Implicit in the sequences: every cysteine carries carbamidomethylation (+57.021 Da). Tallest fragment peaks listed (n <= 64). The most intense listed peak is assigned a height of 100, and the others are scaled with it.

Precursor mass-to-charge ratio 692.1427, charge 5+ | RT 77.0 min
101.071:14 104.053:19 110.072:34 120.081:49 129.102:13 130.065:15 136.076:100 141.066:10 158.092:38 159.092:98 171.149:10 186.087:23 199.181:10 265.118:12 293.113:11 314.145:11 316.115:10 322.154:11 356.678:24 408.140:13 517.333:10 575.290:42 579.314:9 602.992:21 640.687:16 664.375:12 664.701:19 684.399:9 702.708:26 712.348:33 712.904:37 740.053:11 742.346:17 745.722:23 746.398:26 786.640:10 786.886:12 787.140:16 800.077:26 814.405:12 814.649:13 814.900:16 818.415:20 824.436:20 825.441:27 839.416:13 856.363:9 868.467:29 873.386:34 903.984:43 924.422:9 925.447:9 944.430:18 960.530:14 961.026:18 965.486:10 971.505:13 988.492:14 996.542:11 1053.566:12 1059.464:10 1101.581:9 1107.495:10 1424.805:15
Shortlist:
* NAQGKDQMWYEDALASSHPIILYLHGNAGTR (99%)
Modifications: none
Explained intensity: 67%
Measured neutral mass: 3455.677 Da
Stretches of unproven order: N1-A2, G4-Q7, D12-A13, S16-H18, Y23-L24, G26-R31
Interpreted peaks:
101.071 14 imm. Q
104.053 19 imm. M
110.072 34 imm. H
120.081 49 ?
129.102 13 ?
130.065 15 ?
136.076 100 imm. Y
141.066 10 ?
158.092 38 a_2
159.092 98 imm. W
171.149 10 ?
186.087 23 b_2
199.181 10 ?
265.118 12 internal-YE-CO
293.113 11 internal-YE
314.145 11 b_3
316.115 10 internal-EDA
322.154 11 ?
356.678 24 y_7^2+
408.140 13 internal-YED
517.333 10 ?
575.290 42 y_6
579.314 9 y_16^3+
602.992 21 y_17^3+
640.687 16 y_18^3+
664.375 12 y_12^2+
664.701 19 ?
684.399 9 ?
702.708 26 y_20^3+
712.348 33 y_7
712.904 37 y_13^2+
740.053 11 ?
742.346 17 b_7
745.722 23 y_21^3+
746.398 26 ?
786.640 10 ?
786.886 12 ?
787.140 16 ?
800.077 26 y_22^3+
814.405 12 ?
814.649 13 ?
814.900 16 ?
818.415 20 ?
824.436 20 ?
825.441 27 ?
839.416 13 ?
856.363 9 b_8-NH3
868.467 29 y_16^2+
873.386 34 b_8
903.984 43 y_17^2+
924.422 9 ?
925.447 9 ?
944.430 18 ?
960.530 14 y_18^2+
961.026 18 y_18^2+ isotope
965.486 10 ?
971.505 13 ?
988.492 14 y_9
996.542 11 ?
1053.566 12 y_20^2+
1059.464 10 b_9
1101.581 9 y_10
1107.495 10 ?
1424.805 15 y_13

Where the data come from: Organism: Homo sapiens. Experimental condition: extract: whole proteome; method: triplex SILAC (light/medium/heavy), basic reversed-phase fractionation, Q Exactive; silac mix: light lenalidomide 1 uM, medium lenalidomide 10 uM, heavy DMSO; fraction: 04. Protein cleavage by trypsin. The fragments were produced by HCD.